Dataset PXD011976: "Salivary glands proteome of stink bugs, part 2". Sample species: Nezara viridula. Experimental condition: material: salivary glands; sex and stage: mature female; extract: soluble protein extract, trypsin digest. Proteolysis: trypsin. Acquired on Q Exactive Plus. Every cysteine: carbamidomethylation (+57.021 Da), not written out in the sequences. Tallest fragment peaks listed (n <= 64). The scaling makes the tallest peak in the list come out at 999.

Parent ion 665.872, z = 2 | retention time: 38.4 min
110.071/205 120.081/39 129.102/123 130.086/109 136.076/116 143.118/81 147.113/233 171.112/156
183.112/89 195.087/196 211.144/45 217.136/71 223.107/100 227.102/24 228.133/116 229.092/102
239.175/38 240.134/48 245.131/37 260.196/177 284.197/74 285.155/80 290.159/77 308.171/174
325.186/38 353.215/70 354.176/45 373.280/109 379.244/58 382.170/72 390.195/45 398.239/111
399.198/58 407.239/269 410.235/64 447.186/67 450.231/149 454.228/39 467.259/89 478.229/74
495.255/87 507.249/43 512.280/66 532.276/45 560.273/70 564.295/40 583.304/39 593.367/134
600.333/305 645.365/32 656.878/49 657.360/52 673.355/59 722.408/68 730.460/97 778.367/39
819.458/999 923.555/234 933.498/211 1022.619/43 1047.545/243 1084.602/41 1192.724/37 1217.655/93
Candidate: LGLNNPEGYILK (almost certain, 99%)
Mods: none; Elemental formula: C61H99N15O18; Share of listed intensity explained: 57%; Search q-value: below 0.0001; Protein match: Alpha-galactosidase (NEZAVI_LOCUS4117, A0A9P0E3X6); Order not fixed by the main ion series: G8-Y9
Peaks accounted for: 147.113 y1 | 260.196 y2 | 373.280 y3 | 593.367 y5 | 722.408 y6 | 819.458 y7 | 410.235 y7^2 | 933.498 y8 | 467.259 y8^2 | 1047.545 y9 | 1217.655 y11 | 171.112 b2 | 284.197 b3 | 398.239 b4 | 512.280 b5 | 129.102 y1-H2O | 130.086 y1-NH3 | 495.255 b5-NH3 | 778.367 b8-NH3 | 143.118 a2 | 657.360 parent-NH3^2 | 227.102 int. PE | 228.133 int. LN | 229.092 int. NN | 285.155 int. GLN | 399.198 int. GLNN | 447.186 int. PEGY | 560.273 int. PEGYI | 673.355 int. PEGYIL | 136.076 imm(Y)